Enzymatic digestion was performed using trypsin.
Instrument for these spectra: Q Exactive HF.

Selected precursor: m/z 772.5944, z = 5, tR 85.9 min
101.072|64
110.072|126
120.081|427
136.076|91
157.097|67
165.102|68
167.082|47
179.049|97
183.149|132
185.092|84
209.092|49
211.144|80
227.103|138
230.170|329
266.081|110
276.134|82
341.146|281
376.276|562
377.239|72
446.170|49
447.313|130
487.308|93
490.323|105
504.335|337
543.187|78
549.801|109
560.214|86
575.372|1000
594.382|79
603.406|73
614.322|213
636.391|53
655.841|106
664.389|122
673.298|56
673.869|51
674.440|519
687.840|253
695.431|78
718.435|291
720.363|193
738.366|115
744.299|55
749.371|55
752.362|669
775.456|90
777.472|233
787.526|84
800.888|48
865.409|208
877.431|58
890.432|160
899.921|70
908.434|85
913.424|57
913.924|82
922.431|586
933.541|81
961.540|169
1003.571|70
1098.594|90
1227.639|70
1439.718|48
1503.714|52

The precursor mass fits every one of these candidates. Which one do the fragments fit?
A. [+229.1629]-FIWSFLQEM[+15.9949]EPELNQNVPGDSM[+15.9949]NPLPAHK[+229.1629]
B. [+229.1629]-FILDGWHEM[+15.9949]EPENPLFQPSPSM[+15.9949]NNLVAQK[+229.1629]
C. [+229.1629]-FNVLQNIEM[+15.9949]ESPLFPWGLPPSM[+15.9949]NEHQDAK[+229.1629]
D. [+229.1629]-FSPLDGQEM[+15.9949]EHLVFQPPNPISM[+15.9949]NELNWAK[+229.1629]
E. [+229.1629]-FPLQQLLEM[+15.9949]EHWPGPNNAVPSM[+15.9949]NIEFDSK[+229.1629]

The answer is B. Matched b and y fragment ions: 3 for A, 22 for B, 3 for C, 3 for D and 2 for E.

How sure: 99%
Annotated peaks: y3 = 575.372; b10^2 = 752.362; b13^2 = 922.431; y1 = 376.276; y4 = 674.440; Imm-F = 120.081; y2 = 504.335; cleaved tag = 230.170; b4 = 718.435; PEN internal = 341.146; b9^2 = 687.840; b8^2 = 614.322; b12^2 = 865.409; b6 = 961.540; EP internal = 227.103; PL-CO internal = 183.149; Imm-H = 110.072; b7^2 = 549.801; b2 = 490.323; y2-NH3 = 487.308; b5 = 775.456; b7 = 1098.594; PSM[+15.9949]NN internal = 560.214; y5 = 787.526; PS internal = 185.092; b13-NH3^2 = 913.924; FQ internal = 276.134; a6 = 933.541; PL internal = 211.144; HEM[+15.9949]E internal = 543.187; b3 = 603.406; b1 = 377.239; b8 = 1227.639; PS-CO internal = 157.097; Imm-Q = 101.072; b13-H2O^2 = 913.424; PSM[+15.9949]NNL internal = 673.298; b10 = 1503.714; y10^2 = 673.869; PSM[+15.9949]N internal = 446.170; EP-H2O internal = 209.092; b11^2 = 800.888; b10-CH4SO = 1439.718; PS-H2O internal = 167.082